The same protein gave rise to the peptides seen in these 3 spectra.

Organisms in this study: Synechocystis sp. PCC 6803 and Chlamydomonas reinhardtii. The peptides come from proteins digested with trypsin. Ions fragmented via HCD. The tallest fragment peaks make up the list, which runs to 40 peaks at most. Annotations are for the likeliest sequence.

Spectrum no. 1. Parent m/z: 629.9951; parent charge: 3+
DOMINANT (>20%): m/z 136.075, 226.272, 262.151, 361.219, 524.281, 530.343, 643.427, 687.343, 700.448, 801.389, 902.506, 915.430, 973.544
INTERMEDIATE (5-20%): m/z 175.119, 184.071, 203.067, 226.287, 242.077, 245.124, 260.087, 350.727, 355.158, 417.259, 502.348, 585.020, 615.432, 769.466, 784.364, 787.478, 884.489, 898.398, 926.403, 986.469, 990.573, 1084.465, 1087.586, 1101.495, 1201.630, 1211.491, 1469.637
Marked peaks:
| m/z | ion |
|---|---|
| 136.075 | Y immonium |
| 175.119 | y1 |
| 203.067 | internal SD |
| 242.077 | internal GSD-18 |
| 245.124 | y2-17 |
| 260.087 | internal GSD |
| 262.151 | y2 |
| 350.727 | b6^2+ |
| 361.219 | y3 |
| 417.259 | b3 |
| 502.348 | a4 |
| 524.281 | y4 |
| 530.343 | b4 |
| 615.432 | a5 |
| 643.427 | b5 |
| 687.343 | y5 |
| 700.448 | b6 |
| 769.466 | b7-18 |
| 784.364 | y6-17 |
| 787.478 | b7 |
| 801.389 | y6 |
| 884.489 | b8-18 |
| 898.398 | y7-17 |
| 902.506 | b8 |
| 915.430 | y7 |
| 973.544 | b9 |
| 986.469 | y8 |
| 1084.465 | y9-17 |
| 1087.586 | b10 |
| 1101.495 | y9 |
| 1201.630 | b11 |
Peptide call: RFIILGSDANNYYVSR
Confidence: 99%

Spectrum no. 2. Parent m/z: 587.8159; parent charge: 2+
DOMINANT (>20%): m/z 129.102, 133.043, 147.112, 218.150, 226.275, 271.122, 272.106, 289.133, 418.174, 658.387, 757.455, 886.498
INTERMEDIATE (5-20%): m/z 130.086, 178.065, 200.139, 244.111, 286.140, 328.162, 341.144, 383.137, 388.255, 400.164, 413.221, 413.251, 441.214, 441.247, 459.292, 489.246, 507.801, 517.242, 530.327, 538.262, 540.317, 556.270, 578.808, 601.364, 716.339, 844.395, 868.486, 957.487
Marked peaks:
| m/z | ion |
|---|---|
| 129.102 | y1-18 |
| 130.086 | y1-17 |
| 133.043 | a1 |
| 147.112 | y1 |
| 200.139 | y2-18 |
| 218.150 | y2 |
| 271.122 | b2-18 |
| 272.106 | b2-17 |
| 286.140 | internal EVG |
| 289.133 | b2 |
| 388.255 | y4 |
| 400.164 | b3-18 |
| 418.174 | b3 |
| 459.292 | y5 |
| 489.246 | a4 |
| 507.801 | y11^2+ |
| 517.242 | b4 |
| 530.327 | y6 |
| 578.808 | precursor-18^2+ |
| 601.364 | y7 |
| 658.387 | y8 |
| 716.339 | b7 |
| 757.455 | y9 |
| 844.395 | b9 |
| 868.486 | y10-18 |
| 886.498 | y10 |
| 957.487 | b10 |
Peptide call: C[Carbamidomethyl]KEVGAAAGIAK
Confidence: 99%

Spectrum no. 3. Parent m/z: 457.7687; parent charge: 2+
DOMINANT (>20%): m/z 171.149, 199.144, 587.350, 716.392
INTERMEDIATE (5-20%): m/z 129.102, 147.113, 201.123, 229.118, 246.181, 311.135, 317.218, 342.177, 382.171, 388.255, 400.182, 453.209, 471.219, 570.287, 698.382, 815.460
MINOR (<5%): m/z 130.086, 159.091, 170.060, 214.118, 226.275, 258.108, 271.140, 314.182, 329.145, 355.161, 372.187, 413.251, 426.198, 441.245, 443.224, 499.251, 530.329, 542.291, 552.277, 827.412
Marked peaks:
| m/z | ion |
|---|---|
| 129.102 | y1-18 |
| 130.086 | y1-17 |
| 147.113 | y1 |
| 171.149 | a2 |
| 199.144 | b2 |
| 201.123 | internal VE-28 |
| 214.118 | internal AAA |
| 229.118 | internal VE |
| 246.181 | y2 |
| 258.108 | internal EGA |
| 271.140 | internal GAAA |
| 317.218 | y3 |
| 329.145 | internal EGAA |
| 388.255 | y4 |
| 530.329 | y6 |
| 587.350 | y7 |
| 698.382 | y8-18 |
| 716.392 | y8 |
| 815.460 | y9 |
Peptide call: VVEGAAAAVK
Confidence: 99%

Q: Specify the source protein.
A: TROVE domain-containing protein (CHLRE_17g726850v5, A0A2K3CQP7, Chlamydomonas reinhardtii).

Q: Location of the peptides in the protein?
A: RFIILGSDANNYYVSR (54-69), CKEVGAAAGIAK (151-162), VVEGAAAAVK (289-298).

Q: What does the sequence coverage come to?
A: Of 805 residues, they cover 38 (5%).